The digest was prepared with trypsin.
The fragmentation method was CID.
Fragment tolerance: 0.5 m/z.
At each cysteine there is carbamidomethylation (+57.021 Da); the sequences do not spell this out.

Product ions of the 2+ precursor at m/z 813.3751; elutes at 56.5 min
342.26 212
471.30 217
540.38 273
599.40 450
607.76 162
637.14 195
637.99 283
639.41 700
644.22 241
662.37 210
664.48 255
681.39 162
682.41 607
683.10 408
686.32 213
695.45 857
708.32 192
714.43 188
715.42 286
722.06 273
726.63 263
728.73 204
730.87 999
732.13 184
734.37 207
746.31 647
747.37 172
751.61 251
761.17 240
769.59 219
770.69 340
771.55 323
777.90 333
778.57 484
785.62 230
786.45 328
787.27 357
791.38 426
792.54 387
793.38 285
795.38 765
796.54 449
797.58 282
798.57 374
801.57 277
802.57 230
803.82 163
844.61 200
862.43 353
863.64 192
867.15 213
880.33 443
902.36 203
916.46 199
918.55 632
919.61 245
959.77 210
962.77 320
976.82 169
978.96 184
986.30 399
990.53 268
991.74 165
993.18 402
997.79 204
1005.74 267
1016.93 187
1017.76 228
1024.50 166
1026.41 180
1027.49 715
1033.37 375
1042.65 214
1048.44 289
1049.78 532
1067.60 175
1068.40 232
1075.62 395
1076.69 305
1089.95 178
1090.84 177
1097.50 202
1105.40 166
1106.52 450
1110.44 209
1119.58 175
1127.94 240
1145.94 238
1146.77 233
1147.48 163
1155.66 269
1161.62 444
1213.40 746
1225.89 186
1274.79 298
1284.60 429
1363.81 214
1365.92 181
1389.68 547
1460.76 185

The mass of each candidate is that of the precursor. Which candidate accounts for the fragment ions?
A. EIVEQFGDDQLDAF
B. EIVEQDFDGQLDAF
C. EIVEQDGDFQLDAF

Which one? A, EIVEQFGDDQLDAF. Match counts for b and y ions: 16 for A, 13 for B and 13 for C.

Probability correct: 0.90
Assigned peaks: 342.26: b3, 471.30: b4, 599.40: b5, 708.32: y6, 746.31: b6, 747.37: b6 isotope, 880.33: y8, 918.55: b8, 919.61: b8 isotope, 1027.49: y9, 1033.37: b9, 1155.66: y10, 1161.62: b10, 1274.79: b11, 1284.60: y11, 1389.68: b12, 1460.76: b13